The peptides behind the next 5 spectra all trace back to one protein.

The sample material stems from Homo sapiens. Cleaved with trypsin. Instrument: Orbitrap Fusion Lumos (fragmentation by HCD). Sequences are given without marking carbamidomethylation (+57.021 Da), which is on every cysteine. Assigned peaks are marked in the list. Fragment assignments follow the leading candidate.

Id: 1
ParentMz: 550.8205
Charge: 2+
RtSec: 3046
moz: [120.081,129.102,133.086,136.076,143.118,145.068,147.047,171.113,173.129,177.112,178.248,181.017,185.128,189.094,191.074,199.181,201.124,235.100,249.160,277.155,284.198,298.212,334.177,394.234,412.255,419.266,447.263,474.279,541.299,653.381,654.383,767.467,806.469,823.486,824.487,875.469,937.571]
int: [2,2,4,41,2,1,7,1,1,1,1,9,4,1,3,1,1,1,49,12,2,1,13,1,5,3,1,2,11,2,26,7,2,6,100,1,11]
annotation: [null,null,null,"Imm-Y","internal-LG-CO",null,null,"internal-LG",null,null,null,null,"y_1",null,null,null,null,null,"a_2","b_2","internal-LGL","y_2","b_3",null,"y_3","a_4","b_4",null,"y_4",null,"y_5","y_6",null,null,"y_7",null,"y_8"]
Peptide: YLGLLENLR[Label:13C(6)15N(4)]
Reliability: high, 99%

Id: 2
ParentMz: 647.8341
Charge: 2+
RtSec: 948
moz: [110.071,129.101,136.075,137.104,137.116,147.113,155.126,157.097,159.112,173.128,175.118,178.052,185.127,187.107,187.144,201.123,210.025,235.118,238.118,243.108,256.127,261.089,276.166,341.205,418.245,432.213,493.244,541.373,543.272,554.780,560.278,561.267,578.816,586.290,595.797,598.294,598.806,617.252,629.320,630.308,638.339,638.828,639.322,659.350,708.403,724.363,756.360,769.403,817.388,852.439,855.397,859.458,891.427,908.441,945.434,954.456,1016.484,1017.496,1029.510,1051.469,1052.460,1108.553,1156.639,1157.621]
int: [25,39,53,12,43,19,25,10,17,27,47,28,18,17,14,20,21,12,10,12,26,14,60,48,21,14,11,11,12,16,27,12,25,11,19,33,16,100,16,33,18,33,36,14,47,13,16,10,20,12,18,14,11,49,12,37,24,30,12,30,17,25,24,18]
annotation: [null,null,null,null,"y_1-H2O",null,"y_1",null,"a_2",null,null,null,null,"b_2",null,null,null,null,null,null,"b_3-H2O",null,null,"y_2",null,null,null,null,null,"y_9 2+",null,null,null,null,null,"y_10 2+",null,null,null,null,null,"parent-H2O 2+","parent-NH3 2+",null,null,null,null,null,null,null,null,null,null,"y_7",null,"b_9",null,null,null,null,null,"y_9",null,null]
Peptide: VSSINDK[Label:13C(6)15N(2)]SDWK[Label:13C(6)15N(2)]
Reliability: high, 99%

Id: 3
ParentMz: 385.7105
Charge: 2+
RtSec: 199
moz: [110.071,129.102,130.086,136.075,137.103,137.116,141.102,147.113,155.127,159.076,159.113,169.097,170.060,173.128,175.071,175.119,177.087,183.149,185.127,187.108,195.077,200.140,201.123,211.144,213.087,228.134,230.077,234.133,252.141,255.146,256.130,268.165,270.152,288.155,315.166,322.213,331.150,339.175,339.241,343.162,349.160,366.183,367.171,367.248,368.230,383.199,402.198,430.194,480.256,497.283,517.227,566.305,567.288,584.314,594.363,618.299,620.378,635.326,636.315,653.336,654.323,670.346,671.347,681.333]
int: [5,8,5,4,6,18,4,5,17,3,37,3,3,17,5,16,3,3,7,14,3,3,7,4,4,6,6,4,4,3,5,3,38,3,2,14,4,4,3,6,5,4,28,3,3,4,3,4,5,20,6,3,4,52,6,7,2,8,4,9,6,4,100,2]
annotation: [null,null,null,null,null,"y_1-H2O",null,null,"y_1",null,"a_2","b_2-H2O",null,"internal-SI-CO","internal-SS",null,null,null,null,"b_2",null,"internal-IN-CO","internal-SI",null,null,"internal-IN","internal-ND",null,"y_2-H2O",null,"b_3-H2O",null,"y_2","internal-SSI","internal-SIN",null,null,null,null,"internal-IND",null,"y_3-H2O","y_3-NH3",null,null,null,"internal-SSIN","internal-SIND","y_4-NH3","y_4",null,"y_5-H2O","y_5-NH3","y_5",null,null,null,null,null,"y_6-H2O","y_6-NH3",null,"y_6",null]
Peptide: VSSINDK[Label:13C(6)15N(2)]
Reliability: high, 99%

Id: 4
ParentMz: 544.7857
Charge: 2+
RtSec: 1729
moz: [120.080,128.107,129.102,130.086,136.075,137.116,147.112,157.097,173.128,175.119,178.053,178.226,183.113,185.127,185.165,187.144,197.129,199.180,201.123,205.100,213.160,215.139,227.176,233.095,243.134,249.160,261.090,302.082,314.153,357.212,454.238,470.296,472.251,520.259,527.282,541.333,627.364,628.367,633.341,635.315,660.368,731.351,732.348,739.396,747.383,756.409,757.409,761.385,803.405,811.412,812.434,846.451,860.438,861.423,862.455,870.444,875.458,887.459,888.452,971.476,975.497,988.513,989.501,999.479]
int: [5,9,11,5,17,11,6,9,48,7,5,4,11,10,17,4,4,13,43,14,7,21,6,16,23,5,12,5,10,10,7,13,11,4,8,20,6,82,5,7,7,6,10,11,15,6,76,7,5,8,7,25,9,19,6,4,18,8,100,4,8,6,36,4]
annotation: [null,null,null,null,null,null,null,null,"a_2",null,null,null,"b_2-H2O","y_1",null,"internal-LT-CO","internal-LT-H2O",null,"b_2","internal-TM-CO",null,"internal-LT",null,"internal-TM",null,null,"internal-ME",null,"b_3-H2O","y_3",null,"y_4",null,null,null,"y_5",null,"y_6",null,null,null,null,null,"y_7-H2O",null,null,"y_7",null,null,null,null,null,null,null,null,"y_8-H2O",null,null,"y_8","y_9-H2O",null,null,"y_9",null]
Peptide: VTMESALTAR[Label:13C(6)15N(4)]
Reliability: high, 99%

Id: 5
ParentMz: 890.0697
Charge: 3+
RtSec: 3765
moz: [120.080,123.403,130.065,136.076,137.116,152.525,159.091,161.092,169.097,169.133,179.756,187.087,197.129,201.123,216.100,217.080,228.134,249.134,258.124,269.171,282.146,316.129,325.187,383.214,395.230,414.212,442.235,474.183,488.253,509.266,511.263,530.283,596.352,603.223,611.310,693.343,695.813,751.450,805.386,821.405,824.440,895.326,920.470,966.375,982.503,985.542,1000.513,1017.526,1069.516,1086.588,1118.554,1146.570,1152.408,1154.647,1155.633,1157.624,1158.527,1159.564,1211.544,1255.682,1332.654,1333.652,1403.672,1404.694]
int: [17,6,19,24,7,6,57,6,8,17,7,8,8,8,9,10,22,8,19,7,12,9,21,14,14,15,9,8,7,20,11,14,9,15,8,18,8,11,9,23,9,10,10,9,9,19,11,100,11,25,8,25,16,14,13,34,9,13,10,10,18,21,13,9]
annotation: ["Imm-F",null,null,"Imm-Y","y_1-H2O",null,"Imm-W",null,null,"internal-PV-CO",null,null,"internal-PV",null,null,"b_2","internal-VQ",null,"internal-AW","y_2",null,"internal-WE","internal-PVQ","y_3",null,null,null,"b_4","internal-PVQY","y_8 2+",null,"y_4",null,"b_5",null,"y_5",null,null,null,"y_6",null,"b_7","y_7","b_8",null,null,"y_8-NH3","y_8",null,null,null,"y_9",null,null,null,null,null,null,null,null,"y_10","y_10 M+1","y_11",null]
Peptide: SEQEEYEAEGIAWEPVQYFNNK[Label:13C(6)15N(2)]
Reliability: high, 99%

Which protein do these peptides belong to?
Unconventional myosin-Ic (MYO1C, O00159).

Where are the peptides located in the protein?
VTMESALTAR (34-43), VSSINDK (275-281), VSSINDKSDWK (275-285), SEQEEYEAEGIAWEPVQYFNNK (456-477), YLGLLENLR (648-656).

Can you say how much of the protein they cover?
covered=52; length=1063 residues; coverage=5%